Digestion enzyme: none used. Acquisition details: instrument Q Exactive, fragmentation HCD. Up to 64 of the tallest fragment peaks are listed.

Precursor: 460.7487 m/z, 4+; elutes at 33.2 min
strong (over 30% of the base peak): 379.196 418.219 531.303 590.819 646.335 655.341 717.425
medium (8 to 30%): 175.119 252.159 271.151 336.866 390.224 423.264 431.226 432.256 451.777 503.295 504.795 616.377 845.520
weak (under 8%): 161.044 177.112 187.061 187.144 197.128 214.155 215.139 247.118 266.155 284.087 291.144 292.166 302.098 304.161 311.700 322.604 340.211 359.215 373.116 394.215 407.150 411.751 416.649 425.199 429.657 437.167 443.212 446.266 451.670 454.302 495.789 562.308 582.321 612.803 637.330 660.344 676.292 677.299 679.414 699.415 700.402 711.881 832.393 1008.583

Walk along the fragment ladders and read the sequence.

The neutral mass calculated from the precursor m/z 460.7487 and charge 4+ is 1838.966 Da.

The y series is read from the C-terminus and starts from water plus a proton (19.018):
y1 175.119: +156.101 = R
y2 304.161: +129.042 = E
y3 432.256: +128.095 = K
y4 503.295: +71.039 = A
y5 616.377: +113.082 = L/I
y6 717.425: +101.048 = T
y7 845.520: +128.095 = K
y8 1008.583: +163.063 = Y
Mass difference, last y ion to MH+: 831.39 = a stretch of undetermined residues

b ions in order from the N-terminus, measured from a proton (1.007):
b2 271.151: +270.144 = a gap that fits N + R (order open)
b3 418.219: +147.068 = F
b4 531.303: +113.084 = L/I
b5 660.344: +129.041 = E
b7 832.393: +172.049 = a gap that fits D + G (order open)

Sequence with mass gaps: (270.144 Da)FLE(172.049 Da)YKTLAKER. L is written for L/I.

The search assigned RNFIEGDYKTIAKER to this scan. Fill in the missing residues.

RN accounts for the 270.144 gap (calc. 270.144).
GD accounts for the 172.049 gap (calc. 172.048).
Peptide mass: 1838.964 Da (calculated).

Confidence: 0.99
Fragment ions:
mz,ion
175.119,y1
187.144,int. TI-CO
197.128,int. TI-H2O
215.139,int. TI
266.155,b4^2
271.151,b2
284.087,int. EGD-H2O
292.166,int. YK
302.098,int. EGD
304.161,y2
336.866,y8^3
359.215,y6^2
390.224,a3
394.215,y10^3
418.219,b3
423.264,y7^2
432.256,y3
495.789,y8-H2O^2
503.295,y4
504.795,y8^2
531.303,b4
562.308,y9^2
590.819,y10^2
612.803,b10^2
616.377,y5
646.335,y11-H2O^2
655.341,y11^2
660.344,b5
699.415,y6-H2O
700.402,y6-NH3
711.881,y12^2
717.425,y6
832.393,b7
845.520,y7
1008.583,y8